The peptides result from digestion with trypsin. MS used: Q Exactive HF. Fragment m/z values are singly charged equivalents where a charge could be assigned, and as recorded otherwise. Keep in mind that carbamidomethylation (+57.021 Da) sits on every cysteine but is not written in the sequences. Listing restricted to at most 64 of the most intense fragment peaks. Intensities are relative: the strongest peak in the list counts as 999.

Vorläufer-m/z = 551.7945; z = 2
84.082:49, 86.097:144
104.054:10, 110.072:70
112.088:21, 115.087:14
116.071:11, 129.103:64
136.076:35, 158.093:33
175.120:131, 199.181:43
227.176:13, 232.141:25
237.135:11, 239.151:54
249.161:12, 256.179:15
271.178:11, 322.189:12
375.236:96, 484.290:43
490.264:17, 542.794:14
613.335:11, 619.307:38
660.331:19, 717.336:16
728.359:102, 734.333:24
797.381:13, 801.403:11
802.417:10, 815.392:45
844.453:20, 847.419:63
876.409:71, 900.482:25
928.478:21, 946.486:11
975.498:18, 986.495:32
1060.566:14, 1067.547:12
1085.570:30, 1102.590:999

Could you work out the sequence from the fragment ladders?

Precursor m/z 551.7945, charge 2+, neutral mass 1101.574 Da.

Starting from water plus a proton (19.018), the y series reads from the C-terminus:
y1 175.120: +156.102 = R
y3 375.236: +200.116 = perhaps L/I + S, or T + V (order unknown)
y4 490.264: +115.028 = D
y5 619.307: +129.043 = E
y6 734.333: +115.026 = D
y7 847.419: +113.086 = L/I
What is left from the last y ion to MH+: 255.16 = perhaps R + V (order unknown)

b series, N-terminal end first, starting from the mass of a proton (1.007):
b2 256.179: +255.172 = perhaps R + V (order unknown)
b4 484.290: +228.111 = perhaps D + L/I, or E + V, or M + P (order unknown)
b5 613.335: +129.045 = E
b6 728.359: +115.024 = D
b7 815.392: +87.033 = S
b8 928.478: +113.086 = L/I
Whole peptide (MH+, less water) minus the last b ion: 156.09 = R

What the steps support is {255.172}LDEDSLR; they leave the rest open. L is written for L/I.

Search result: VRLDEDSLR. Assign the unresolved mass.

255.172 = VR (calculated 255.170)
The peptide's calculated mass is 1101.578 Da.

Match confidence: 99%
Marked peaks:
86.097: immonium L/I
112.088: immonium R-NH3
158.093: y1-NH3
175.120: y1
239.151: b2-NH3
256.179: b2
271.178: y2-NH3
375.236: y3
484.290: b4
490.264: y4
542.794: precursor-H2O++
613.335: b5
619.307: y5
728.359: b6
734.333: y6
797.381: b7-H2O
815.392: b7
847.419: y7
900.482: a8
928.478: b8
986.495: y8-NH3
1102.590: precursor